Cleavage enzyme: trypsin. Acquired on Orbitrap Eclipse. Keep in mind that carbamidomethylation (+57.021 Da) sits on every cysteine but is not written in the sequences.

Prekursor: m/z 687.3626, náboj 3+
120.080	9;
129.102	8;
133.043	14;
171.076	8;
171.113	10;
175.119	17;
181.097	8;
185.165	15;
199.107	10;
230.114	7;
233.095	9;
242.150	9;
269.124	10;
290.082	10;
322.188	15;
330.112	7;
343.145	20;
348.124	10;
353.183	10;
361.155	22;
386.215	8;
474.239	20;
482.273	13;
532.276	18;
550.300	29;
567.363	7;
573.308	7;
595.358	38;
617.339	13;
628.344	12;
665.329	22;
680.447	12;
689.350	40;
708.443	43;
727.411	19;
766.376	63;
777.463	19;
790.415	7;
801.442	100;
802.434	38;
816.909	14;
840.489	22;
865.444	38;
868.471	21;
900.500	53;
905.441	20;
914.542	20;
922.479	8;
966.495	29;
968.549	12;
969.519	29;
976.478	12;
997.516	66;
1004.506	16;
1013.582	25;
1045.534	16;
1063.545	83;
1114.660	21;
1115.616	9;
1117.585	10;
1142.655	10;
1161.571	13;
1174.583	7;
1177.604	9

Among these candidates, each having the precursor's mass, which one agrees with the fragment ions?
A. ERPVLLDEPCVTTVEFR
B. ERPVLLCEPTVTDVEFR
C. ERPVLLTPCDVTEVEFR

Option B. b and y ions matched to peaks: 6 for A, 14 for B and 6 for C.

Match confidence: fairly confident
Assignments:
120.080: imm F
133.043: imm C(cam)
171.113: PT-CO internal
175.119: y1+
181.097: PT-H2O internal
199.107: PT internal
269.124: b2-NH3+
290.082: CE internal
322.188: y2+
482.273: b4+
532.276: y9++
550.300: y4+
567.363: a5+
595.358: b5+
665.329: y5+
680.447: a6+
708.443: b6+
766.376: y6+
865.444: y7+
868.471: b7+
966.495: y8+
969.519: a8+
997.516: b8+
1045.534: y9-H2O+
1063.545: y9+
1174.583: y10-H2O+
1177.604: b10-H2O+